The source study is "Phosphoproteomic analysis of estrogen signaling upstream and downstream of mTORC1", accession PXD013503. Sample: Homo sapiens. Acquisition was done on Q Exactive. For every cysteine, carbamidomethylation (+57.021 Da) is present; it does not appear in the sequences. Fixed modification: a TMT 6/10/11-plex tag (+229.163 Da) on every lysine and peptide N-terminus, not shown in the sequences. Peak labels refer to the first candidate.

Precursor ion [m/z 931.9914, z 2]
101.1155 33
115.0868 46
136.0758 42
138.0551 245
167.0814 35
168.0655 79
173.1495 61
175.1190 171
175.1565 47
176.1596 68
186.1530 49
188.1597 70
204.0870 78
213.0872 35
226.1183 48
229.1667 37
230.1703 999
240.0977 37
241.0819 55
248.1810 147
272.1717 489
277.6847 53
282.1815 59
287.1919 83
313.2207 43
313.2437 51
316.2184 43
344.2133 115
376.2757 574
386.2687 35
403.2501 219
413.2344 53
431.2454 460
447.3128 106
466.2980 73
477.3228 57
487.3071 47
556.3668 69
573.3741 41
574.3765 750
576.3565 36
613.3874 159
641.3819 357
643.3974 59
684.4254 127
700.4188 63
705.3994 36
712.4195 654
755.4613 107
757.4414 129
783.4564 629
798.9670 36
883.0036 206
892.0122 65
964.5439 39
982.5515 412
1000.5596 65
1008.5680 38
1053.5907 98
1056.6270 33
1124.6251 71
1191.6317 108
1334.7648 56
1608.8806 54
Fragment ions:
ion	m/z
cleaved tag	230.17
y3	574.38
b6	712.42
b7	783.46
y1	376.28
b3	431.25
y8-H3PO4	982.55
b5	641.38
a3	403.25
precursor-H3PO4++	883.00
a5	613.39
y6-H3PO4	757.44
a6	684.43
b2	344.21
b12-H3PO4	1191.63
a7	755.46
y9-H3PO4	1053.59
b1	287.19
y10-H3PO4	1124.63
y3-H2O	556.37
y5-H3PO4	700.42
y4-H3PO4	643.40
int PLA	282.18
y2	477.32
y12-H3PO4	1334.76
b3-H2O	413.23
int PQ	226.12
a2	316.22
b9	1008.57
What it could be:
1. GGSPLAAPQGGS[+79.9663]PTK: very high
Modified residues: phosphorylation on S12; Calculated monoisotopic mass: 1861.9705 Da; Precursor mass error: -1.2 ppm; Cleavages seen: 10 of 14; Species: Homo sapiens; Neutral mass: 1861.968 Da; Residues whose order the peaks leave open: P4-L5, P8-Q9, G10-S12